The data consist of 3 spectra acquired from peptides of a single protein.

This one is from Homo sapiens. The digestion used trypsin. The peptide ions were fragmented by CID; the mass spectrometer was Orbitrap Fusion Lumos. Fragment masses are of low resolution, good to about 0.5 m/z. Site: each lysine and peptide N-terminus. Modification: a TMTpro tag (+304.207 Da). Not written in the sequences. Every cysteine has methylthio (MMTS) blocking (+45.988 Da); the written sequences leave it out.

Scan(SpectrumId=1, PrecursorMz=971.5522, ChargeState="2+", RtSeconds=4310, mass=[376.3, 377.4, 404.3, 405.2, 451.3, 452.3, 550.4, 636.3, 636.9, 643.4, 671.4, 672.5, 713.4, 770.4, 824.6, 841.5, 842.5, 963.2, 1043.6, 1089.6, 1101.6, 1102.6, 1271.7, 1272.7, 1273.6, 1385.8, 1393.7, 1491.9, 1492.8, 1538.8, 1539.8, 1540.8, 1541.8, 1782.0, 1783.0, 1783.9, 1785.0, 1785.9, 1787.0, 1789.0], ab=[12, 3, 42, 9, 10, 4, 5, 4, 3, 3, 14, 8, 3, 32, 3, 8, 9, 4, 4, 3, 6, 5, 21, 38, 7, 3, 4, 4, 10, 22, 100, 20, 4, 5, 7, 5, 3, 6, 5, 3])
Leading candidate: VPGLPMSDQYVK
Estimated confidence: firm, 99%
Annotated peaks: y1 at 451.3, y2 at 550.4, y3 at 713.4, y4 at 841.5, y6 at 1043.6, y8 at 1271.7, y8^2+ at 636.3, y11 at 1538.8, b1 at 404.3, b4 at 671.4, b8 at 1101.6, b11 at 1491.9, y4-NH3 at 824.6, a1 at 376.3, a4 at 643.4, b1 isotope at 405.2, y1 isotope at 452.3

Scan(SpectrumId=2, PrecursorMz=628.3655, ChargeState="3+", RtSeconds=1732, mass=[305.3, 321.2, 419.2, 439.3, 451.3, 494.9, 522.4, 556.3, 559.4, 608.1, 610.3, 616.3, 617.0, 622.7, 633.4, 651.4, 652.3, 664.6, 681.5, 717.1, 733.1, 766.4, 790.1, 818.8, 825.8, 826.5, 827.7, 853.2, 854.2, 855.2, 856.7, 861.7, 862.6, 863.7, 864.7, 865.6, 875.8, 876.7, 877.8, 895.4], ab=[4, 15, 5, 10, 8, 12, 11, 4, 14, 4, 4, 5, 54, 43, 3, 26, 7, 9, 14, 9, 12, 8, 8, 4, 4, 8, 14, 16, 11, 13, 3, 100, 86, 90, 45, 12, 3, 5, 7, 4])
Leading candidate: NHKEDEAK
Estimated confidence: firm, 99%
Annotated peaks: y1 at 451.3, y2 at 522.4, y3 at 651.4, y4 at 766.4, y5 at 895.4, y6^2+ at 664.6, y7^2+ at 733.1, b1 at 419.2, b2 at 556.3, b3^2+ at 494.9, b4^2+ at 559.4, b5^2+ at 617.0, b6^2+ at 681.5, b7^2+ at 717.1, y3-H2O at 633.4, y5-H2O^2+ at 439.3, precursor-H2O^3+ at 622.7, y3 isotope at 652.3

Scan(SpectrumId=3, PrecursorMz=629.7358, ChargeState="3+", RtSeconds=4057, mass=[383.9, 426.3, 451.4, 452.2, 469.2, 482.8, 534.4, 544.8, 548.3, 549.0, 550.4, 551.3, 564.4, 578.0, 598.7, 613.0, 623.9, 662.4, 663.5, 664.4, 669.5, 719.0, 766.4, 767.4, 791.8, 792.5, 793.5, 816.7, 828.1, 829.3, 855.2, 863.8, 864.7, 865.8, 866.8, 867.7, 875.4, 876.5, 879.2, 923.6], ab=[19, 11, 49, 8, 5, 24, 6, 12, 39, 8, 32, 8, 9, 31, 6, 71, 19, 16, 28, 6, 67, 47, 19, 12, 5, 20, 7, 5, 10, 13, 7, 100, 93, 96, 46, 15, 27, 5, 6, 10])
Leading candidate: KNLMEIVK
Estimated confidence: firm, 99%
Annotated peaks: y1 at 451.4, y2 at 550.4, y3 at 663.5, y4 at 792.5, y5 at 923.6, b2^2+ at 426.3, b3^2+ at 482.8, b4^2+ at 548.3, b5^2+ at 613.0, b6^2+ at 669.5, b7^2+ at 719.0, precursor-H2O^3+ at 623.9, y1 isotope at 452.2, y2 isotope at 551.3, y3 isotope at 664.4, y4 isotope at 793.5

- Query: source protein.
  AP-3 complex subunit delta-1 (AP3D1, O14617).

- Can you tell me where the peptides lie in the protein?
  NHKEDEAK (27-34), KNLMEIVK (371-378), VPGLPMSDQYVK (715-726).

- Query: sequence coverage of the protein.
  Of 1153 residues, they cover 28 (2%).